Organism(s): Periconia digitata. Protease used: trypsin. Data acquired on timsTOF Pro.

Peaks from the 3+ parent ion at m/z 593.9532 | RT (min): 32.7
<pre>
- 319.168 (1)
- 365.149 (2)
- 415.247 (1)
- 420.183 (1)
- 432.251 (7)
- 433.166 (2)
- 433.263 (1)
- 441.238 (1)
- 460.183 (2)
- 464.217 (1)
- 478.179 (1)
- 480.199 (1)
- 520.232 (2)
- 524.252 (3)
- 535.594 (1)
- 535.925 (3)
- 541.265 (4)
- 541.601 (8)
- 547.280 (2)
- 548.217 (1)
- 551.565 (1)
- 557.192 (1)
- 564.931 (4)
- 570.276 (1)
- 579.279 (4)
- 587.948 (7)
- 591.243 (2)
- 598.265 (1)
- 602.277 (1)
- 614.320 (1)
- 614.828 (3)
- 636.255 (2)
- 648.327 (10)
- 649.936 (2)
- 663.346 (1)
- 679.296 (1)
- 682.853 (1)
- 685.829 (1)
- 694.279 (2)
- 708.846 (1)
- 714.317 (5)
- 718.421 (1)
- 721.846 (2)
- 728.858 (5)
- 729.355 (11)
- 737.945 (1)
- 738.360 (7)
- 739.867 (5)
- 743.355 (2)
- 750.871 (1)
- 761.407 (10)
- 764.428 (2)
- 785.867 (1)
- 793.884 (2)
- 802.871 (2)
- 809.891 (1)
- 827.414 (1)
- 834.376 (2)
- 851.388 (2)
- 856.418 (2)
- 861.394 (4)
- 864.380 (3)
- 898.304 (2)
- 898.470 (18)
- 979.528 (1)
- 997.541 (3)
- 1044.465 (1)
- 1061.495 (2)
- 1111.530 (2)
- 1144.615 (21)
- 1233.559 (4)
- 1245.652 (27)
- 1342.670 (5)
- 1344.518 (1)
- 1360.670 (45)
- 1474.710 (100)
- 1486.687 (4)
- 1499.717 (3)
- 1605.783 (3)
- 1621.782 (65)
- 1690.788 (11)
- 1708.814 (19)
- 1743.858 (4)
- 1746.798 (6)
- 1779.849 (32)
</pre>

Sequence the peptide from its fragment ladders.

The neutral mass is 1778.838 Da for the 3+ precursor at m/z 593.9532.

y ions in order from the C-terminus, measured from water plus a proton (19.018):
y? 319.168: +300.150 = an open gap
y? 432.251: +113.083 = L/I
y? 547.280: +115.029 = D
y? 648.327: +101.047 = T
y? 761.407: +113.080 = L/I
y? 898.470: +137.063 = H
y? 997.541: +99.071 = V
y? 1144.615: +147.074 = F
y? 1245.652: +101.037 = T
y? 1360.670: +115.018 = D
y? 1474.710: +114.040 = N
y? 1621.782: +147.072 = F
y? 1708.814: +87.032 = S
The last y ion falls 71.03 short of MH+, which corresponds to A

b-ion ladder, read starting at the N-terminus, from a single proton (1.007):
b? 420.183: +419.176 = an open gap
b? 636.255: +216.072 = a gap (could be D + T, or E + S, in either order)

What the steps support is ASFNDTFVHLTDL<300.150>; they leave the rest open. I and L are not distinguished.

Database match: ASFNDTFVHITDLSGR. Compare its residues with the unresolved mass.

Gap 300.150 -> SGR (300.155)
Whole peptide: calculated 1778.859 Da, measured 1778.838.

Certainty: very high
Matched peaks: [(319.168, "y3"), (432.251, "y4"), (547.280, "y5"), (648.327, "y6"), (761.407, "y7"), (898.470, "y8"), (997.541, "y9"), (1144.615, "y10"), (1245.652, "y11"), (1360.670, "y12"), (1474.710, "y13"), (1621.782, "y14"), (541.265, "y14+++"), (1708.814, "y15"), (570.276, "y15+++"), (420.183, "b4"), (636.255, "b6"), (1233.559, "b11"), (979.528, "y9-H2O"), (614.320, "y11-H2O++"), (1342.670, "y12-H2O"), (728.858, "y13-H2O++"), (729.355, "y13-NH3++"), (802.871, "y14-NH3++"), (1690.788, "y15-H2O"), (864.380, "b8-H2O"), (587.948, "p-H2O+++"), (1779.849, "p")]